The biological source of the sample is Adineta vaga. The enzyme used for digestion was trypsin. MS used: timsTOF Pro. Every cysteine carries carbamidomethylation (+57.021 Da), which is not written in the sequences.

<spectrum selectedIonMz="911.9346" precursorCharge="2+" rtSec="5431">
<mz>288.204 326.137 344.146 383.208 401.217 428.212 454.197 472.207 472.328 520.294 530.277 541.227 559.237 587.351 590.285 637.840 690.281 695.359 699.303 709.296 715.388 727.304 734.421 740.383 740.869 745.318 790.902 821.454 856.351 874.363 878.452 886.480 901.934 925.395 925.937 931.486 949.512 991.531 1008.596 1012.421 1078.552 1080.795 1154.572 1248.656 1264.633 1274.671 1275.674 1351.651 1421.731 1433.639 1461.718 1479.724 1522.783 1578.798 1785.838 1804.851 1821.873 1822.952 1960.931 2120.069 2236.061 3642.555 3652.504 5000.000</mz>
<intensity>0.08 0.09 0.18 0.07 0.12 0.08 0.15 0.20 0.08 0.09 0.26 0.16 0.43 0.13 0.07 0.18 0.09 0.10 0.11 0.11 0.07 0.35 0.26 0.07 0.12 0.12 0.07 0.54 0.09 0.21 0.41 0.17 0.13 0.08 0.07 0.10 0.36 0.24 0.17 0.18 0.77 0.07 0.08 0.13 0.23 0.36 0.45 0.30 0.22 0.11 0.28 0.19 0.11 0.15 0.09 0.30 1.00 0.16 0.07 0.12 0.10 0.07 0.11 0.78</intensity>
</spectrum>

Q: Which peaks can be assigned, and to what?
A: 288.20 y2; 472.33 y4; 587.35 y5; 734.42 y6; 821.45 y7; 949.51 y8; 1078.55 y9; 1264.63 y10; 1479.72 y12; 1578.80 y13; 344.15 b3; 472.21 b4; 559.24 b5; 745.32 b6; 874.36 b7; 1461.72 y12-H2O; 326.14 b3-H2O; 454.20 b4-H2O; 541.23 b5-H2O; 727.30 b6-H2O; 856.35 b7-H2O

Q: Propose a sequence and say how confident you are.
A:
* EDVQSWEQSFDALLR - confident
Probably mixed in: LWTFPWIYQNNLAR/2 at m/z 911.48, with 401.22 b3; 715.39 y6; 878.45 y7; 991.53 y8; 1274.67 y10; 1421.73 y11; 1522.78 y12